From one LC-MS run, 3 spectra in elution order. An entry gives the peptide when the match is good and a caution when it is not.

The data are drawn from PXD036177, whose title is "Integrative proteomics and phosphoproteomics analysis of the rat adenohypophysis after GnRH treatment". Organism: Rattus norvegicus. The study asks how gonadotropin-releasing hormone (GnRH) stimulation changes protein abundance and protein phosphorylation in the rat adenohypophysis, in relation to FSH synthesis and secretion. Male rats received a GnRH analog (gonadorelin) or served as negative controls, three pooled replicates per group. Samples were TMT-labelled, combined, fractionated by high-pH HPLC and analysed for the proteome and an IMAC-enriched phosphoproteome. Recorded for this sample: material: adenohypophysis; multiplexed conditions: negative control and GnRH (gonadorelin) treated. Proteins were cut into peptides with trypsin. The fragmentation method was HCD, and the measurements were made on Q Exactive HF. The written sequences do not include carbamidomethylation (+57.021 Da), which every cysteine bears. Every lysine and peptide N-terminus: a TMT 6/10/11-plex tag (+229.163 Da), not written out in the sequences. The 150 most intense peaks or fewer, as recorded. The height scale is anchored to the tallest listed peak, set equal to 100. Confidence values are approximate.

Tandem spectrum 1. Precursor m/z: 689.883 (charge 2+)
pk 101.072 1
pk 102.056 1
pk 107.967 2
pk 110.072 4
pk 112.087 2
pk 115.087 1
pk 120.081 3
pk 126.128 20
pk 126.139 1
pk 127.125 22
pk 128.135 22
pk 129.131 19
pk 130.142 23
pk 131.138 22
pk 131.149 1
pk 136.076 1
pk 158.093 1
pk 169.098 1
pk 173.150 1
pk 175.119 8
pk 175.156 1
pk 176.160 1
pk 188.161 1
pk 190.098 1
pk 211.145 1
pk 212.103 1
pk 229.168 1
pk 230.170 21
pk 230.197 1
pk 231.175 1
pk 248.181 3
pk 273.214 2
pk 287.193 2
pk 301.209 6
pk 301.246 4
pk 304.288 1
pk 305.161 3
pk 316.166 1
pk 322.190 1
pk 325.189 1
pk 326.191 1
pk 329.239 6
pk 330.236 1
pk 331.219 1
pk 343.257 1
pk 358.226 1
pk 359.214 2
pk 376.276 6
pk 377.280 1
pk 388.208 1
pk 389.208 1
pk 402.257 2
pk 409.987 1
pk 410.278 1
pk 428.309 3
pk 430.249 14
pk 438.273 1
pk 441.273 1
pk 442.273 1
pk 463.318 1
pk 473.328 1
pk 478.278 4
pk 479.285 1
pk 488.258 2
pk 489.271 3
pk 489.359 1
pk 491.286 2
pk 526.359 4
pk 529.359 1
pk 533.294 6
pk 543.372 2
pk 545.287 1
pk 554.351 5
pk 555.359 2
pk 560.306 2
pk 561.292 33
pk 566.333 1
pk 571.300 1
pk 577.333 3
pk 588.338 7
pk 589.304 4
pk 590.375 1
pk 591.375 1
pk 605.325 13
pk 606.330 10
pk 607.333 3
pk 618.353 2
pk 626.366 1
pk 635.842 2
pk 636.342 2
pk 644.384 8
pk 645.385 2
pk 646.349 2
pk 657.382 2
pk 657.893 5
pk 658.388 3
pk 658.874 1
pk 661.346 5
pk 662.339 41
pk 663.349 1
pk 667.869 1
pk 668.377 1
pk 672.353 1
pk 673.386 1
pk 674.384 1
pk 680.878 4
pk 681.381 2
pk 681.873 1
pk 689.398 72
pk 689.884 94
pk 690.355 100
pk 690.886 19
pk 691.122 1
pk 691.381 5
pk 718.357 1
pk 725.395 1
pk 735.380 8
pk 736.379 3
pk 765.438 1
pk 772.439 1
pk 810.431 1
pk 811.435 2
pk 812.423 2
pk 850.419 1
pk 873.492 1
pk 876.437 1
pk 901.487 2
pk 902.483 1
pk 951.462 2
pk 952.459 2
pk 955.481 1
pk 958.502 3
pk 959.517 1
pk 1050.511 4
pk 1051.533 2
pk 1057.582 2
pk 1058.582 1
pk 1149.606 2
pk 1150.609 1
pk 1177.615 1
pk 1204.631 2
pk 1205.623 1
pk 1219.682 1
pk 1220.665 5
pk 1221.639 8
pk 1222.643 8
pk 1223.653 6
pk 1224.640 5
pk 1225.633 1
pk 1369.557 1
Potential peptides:
- VVTN(+0.98)QEGVFR, 0.99
PTMs: deamidation on N4
Calculated monoisotopic mass: 1377.7455 Da
Explained intensity: 41%
Interpreted peaks: imm Q at 101.072; imm E at 102.056; imm R-NH3 at 112.087; imm F at 120.081; reporter ion at 126.128; reporter ion at 127.125; reporter ion at 128.135; reporter ion at 129.131; reporter ion at 130.142; reporter ion at 131.138; reporter ion at 131.149; y1-NH3 at 158.093; y1 at 175.119; whole tag at 230.170; whole tag isotope at 231.175; a1 at 301.246; y2-NH3 at 305.161; y2 at 322.190; b1 at 329.239; b2 at 428.309; y4 at 478.278; y4 isotope at 479.285; b3 at 529.359; y5-H2O at 589.304; b4-H2O at 626.366; b4 at 644.384; b4 isotope at 645.385; p-H2O++ at 680.878; p-H2O++ isotope at 681.381; p++ at 689.884; y6-NH3 at 718.357; y6 at 735.380; y6 isotope at 736.379; b5 at 772.439; y7 at 850.419; a6 at 873.492; b6 at 901.487; b6 isotope at 902.483; y8 at 951.462; y8 isotope at 952.459; b7 at 958.502; y9 at 1050.511; b8 at 1057.582; b8 isotope at 1058.582; b9 at 1204.631; b9 isotope at 1205.623

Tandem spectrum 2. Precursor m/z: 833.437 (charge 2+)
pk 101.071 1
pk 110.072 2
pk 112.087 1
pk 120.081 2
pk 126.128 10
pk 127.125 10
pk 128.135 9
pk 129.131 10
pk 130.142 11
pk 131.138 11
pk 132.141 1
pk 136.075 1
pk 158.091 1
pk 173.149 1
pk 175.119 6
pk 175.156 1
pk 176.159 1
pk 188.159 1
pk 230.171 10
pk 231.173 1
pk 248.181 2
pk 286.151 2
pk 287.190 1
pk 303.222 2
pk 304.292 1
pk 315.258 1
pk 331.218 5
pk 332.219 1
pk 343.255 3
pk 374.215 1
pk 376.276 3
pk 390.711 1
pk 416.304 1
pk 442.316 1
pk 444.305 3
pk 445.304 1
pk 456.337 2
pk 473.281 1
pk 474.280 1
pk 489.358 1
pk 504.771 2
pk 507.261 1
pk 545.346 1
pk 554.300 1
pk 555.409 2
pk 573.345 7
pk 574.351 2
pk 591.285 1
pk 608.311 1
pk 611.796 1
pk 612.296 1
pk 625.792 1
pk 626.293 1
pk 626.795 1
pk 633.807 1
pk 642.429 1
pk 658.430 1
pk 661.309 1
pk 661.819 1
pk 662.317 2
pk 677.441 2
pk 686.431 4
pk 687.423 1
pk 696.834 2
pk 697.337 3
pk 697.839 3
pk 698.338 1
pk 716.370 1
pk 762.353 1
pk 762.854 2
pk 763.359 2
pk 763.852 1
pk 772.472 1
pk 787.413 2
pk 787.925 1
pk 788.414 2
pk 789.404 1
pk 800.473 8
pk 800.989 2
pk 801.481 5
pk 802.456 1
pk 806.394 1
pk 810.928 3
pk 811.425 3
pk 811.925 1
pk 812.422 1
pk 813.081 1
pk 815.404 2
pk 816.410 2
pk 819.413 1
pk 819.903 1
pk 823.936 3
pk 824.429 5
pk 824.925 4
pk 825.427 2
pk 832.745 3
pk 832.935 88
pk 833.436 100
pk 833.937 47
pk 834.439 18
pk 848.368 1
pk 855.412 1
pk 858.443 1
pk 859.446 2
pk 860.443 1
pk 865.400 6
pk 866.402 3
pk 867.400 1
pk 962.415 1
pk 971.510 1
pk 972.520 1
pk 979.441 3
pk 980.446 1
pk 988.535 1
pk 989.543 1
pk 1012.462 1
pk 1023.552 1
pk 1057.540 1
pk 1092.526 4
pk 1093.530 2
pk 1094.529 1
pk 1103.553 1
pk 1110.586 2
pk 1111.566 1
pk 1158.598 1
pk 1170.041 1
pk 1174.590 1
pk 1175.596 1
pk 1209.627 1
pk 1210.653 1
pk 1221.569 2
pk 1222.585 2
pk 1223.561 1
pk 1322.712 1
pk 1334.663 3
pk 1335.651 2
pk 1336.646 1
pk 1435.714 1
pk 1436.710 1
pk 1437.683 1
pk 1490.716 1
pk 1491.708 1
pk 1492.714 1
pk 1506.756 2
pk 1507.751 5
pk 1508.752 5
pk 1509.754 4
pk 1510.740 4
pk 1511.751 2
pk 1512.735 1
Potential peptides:
- TLELNPCTGFQR as its M+1 isotope, 0.99
PTMs: only the fixed ones
Calculated monoisotopic mass: 1663.8555 Da
Explained intensity: 76%
Interpreted peaks: imm Q at 101.071; imm R-NH3 at 112.087; imm F at 120.081; reporter ion at 126.128; reporter ion at 127.125; reporter ion at 128.135; reporter ion at 129.131; reporter ion at 130.142; reporter ion at 131.138; reporter ion isotope at 132.141; y1-NH3 at 158.091; y1 at 175.119; whole tag at 230.171; whole tag isotope at 231.173; y2-NH3 at 286.151; a1 at 303.222; b1 at 331.218; b1 isotope at 332.219; a2 at 416.304; b2 at 444.305; b2 isotope at 445.304; a3 at 545.346; b3 at 573.345; b3 isotope at 574.351; y5-NH3 at 591.285; y5 at 608.311; a4 at 658.430; b4 at 686.431; a5 at 772.472; b5 at 800.473; b5 isotope at 801.481; p-H2O++ at 823.936; p-NH3++ at 824.429; p-NH3++ isotope at 824.925; p-NH3++ 2nd isotope at 825.427; p++ at 832.935; p++ isotope at 833.436; p++ 2nd isotope at 833.937; p++ 3rd isotope at 834.439; y7-NH3 at 848.368; y7 at 865.400; y7 isotope at 866.402; y7 2nd isotope at 867.400; y8-NH3 at 962.415; y8 at 979.441; y8 isotope at 980.446; y9 at 1092.526; y9 isotope at 1093.530; y9 2nd isotope at 1094.529; b8 at 1158.598; y10 at 1221.569; y11 at 1334.663

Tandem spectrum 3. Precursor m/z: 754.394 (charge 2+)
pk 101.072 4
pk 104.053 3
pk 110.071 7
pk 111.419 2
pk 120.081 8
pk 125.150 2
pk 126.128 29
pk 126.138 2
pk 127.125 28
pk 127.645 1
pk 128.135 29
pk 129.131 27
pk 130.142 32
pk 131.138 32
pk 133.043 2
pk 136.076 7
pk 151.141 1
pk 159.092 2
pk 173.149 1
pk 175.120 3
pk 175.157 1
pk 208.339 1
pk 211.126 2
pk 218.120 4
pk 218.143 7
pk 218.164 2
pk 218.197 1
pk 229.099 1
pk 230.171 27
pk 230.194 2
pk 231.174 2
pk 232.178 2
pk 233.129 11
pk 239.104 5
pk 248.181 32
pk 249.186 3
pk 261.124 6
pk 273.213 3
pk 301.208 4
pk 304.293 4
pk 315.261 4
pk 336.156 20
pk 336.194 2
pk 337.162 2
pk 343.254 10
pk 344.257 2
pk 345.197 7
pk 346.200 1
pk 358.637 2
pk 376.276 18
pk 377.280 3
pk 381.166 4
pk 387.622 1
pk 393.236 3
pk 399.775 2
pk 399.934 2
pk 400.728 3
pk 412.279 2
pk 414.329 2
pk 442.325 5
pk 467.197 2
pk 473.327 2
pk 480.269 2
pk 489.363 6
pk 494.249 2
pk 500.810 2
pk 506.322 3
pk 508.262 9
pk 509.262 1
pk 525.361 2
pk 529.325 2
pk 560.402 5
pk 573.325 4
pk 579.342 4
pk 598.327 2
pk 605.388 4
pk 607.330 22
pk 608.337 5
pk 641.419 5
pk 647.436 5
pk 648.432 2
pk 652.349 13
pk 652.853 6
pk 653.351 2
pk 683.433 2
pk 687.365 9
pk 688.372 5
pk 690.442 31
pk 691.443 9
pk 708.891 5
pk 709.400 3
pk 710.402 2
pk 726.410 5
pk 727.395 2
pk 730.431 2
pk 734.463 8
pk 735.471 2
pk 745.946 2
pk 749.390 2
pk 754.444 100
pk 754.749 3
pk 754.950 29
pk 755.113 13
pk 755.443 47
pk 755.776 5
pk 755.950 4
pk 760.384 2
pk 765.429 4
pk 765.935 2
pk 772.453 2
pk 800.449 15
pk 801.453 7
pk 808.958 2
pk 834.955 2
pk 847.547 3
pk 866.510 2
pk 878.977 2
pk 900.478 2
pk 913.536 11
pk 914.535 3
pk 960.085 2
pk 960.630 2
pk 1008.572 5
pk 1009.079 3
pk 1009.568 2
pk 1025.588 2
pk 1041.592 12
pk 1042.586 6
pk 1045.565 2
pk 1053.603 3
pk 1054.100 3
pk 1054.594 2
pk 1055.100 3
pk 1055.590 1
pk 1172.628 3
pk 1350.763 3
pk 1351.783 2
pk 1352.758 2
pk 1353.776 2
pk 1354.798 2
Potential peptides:
- NTQNLIQMPYG, 0.80
- NTQNLLQMPYG, 0.20
Interpreted peaks (first sequence): imm Q at 101.072; imm M at 104.053; reporter ion at 126.128; reporter ion at 127.125; reporter ion at 128.135; reporter ion at 129.131; reporter ion at 130.142; reporter ion at 131.138; imm Y at 136.076; whole tag at 230.171; whole tag isotope at 231.174; y2 at 239.104; y3 at 336.156; y3 isotope at 337.162; y4 at 467.197; b3 at 573.325; b4 at 687.365; b4 isotope at 688.372; a5 at 772.453; b5 at 800.449; b5 isotope at 801.453; b6 at 913.536; b6 isotope at 914.535; b7 at 1041.592; b7 isotope at 1042.586; b8 at 1172.628